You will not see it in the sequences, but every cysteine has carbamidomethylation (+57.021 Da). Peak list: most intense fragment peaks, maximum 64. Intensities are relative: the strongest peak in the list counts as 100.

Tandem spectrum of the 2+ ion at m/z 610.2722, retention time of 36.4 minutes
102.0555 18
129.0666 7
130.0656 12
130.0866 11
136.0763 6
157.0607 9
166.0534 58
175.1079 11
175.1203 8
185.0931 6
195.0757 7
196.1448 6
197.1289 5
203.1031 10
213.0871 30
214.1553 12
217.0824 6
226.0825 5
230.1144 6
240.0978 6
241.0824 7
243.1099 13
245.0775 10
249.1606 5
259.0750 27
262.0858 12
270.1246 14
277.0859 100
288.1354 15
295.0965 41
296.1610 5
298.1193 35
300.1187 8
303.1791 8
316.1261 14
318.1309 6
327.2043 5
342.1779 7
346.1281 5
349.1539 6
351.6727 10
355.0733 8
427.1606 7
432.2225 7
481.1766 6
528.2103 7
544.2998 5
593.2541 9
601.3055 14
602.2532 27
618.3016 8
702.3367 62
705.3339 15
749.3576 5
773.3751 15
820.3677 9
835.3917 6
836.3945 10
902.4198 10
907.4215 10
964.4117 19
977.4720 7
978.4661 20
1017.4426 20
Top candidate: TTDEAPCVNGR [0.99]
Modified residues: only the fixed ones
Formula: C47H78N16O20S
Monoisotopic mass: 1218.5299 Da
Mass error: -0.0 ppm
Explained intensity: 21%
Cleavages seen: 5 of 10
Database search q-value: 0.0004
Taxon: Gallus gallus
Neutral mass: 1218.530 Da
Peak assignments:
  175.1203 y1
  702.3367 y6
  351.6727 y6 2+
  773.3751 y7
  902.4198 y8
  1017.4426 y9
  203.1031 b2
  318.1309 b3
  185.0931 b2-H2O
  300.1187 b3-H2O
  175.1079 a2
  102.0555 Imm-E

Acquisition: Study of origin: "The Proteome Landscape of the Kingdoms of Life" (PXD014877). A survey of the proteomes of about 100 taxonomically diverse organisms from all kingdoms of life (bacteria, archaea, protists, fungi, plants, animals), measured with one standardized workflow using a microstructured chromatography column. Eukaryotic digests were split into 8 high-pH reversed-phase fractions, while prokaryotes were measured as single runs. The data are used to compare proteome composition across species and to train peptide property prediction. Conditions of this sample: organism: Gallus gallus; fraction: high-pH fraction 7. Protein digestion was performed with trypsin. Spectra were acquired by HCD fragmentation; the instrument was Q Exactive.